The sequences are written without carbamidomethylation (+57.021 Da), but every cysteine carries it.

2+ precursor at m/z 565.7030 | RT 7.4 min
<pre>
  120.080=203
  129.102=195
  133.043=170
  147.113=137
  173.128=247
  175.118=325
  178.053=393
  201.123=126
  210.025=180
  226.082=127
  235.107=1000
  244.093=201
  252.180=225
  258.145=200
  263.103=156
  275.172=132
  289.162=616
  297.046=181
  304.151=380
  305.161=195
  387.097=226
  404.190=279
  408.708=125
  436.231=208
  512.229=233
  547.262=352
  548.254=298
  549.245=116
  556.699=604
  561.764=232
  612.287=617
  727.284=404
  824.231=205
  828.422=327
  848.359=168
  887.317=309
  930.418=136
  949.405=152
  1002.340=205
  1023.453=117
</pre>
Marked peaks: 133.043 = imm(C(cam)); 175.118 = y1; 226.082 = b2-H2O; 244.093 = b2; 289.162 = y2; 387.097 = b3-NH3; 404.190 = y3; 549.245 = y4-H2O; 556.699 = precursor-H2O^2; 727.284 = y5; 824.231 = b6-H2O; 887.317 = y6; 1002.340 = y7
Top hit: QDCCYDNR, near certain, 99%
PTMs: only the fixed ones
Theoretical neutral mass: 1129.3917 Da
Intensity explained: 35%
Bonds covered: 6 of 7
Protein match: 2'-5'-oligoadenylate synthase-like protein (OASL, Q15646)
Position in protein: 332-339
Protein's organism: Homo sapiens
Precursor neutral mass: 1129.391 Da

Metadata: Source species: Homo sapiens. The study asks how the stress granule nucleator G3BP1 partitions mRNAs and proteins under arsenite-induced oxidative stress in prostate cancer PC-3 cells. For proteomics, APEX proximity labelling compared heavy SILAC cells expressing APEX-G3BP1 with light SILAC cells expressing empty APEX vector, with or without arsenite. Biotinylated proteins were pulled down with streptavidin and the light and heavy samples were mixed per run. Recorded for this sample: strain: PC-3; material: cells; extract: streptavidin pull-down of APEX-biotinylated proteins; silac mix: light empty-vector APEX control and heavy APEX-G3BP1. Digested with trypsin. The fragmentation method was HCD, and the measurements were made on Orbitrap Fusion Lumos.